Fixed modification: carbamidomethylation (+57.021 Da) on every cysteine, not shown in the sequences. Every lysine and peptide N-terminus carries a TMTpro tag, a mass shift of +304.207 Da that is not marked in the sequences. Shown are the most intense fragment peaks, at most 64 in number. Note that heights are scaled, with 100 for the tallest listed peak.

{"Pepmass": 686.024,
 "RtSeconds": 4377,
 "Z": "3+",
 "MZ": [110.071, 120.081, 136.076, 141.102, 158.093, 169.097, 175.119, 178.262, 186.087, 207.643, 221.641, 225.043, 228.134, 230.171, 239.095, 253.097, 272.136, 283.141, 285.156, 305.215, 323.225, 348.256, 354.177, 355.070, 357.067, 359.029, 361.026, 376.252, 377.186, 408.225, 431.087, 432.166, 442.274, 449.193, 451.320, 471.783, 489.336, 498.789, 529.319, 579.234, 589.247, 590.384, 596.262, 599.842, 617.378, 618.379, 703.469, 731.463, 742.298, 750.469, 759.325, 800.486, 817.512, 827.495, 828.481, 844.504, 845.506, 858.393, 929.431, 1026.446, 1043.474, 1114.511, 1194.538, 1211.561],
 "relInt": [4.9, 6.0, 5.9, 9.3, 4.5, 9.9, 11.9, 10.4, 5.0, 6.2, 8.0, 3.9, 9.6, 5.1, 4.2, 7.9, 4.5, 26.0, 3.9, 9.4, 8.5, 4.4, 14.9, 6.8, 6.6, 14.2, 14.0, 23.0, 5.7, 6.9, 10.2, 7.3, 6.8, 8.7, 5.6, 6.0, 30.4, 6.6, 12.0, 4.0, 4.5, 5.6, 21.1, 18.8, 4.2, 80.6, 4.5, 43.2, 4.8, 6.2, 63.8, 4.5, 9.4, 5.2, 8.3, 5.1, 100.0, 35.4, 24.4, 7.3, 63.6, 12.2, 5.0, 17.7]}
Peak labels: 175.119 y1 | 449.193 y3 | 596.262 y4 | 759.325 y5 | 858.393 y6 | 929.431 y7 | 1043.474 y8 | 1114.511 y9 | 1211.561 y10 | 376.252 b1 | 489.336 b2 | 618.379 b3 | 731.463 b4 | 845.506 b5 | 158.093 y1-17 | 272.136 y2-17 | 432.166 y3-17 | 579.234 y4-17 | 742.298 y5-17 | 1026.446 y8-17 | 1194.538 y10-17 | 827.495 b5-18 | 828.481 b5-17 | 348.256 a1 | 590.384 a3 | 703.469 a4 | 817.512 a5 | 141.102 int(PA-28) | 169.097 int(PA) | 186.087 int(AN) | 228.134 int(LN) | 283.141 int(NPA) | 285.156 int(NAV) | 354.177 int(PANA) | 120.081 imm(F) | 136.076 imm(Y) | 305.215 cleaved tag
Putative peptide: AIELNPANAVYFCNR (high)
Intensity explained: 78% | Bonds covered: 13 of 14 | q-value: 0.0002 | Source protein: Small glutamine-rich tetratricopeptide repeat-containing protein alpha (Sgta, Q8BJU0) | Organism: Mus musculus | Observed mass: 2055.050 Da | Order taken from the database: C13-N14

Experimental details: The biological material was derived from Mus musculus. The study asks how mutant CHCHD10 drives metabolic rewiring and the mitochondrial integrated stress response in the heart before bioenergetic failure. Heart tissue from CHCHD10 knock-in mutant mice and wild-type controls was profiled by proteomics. Conditions of this sample: material: heart. Proteolytic enzyme: trypsin. Instrument used: Orbitrap Fusion Lumos. Fragmentation used: HCD.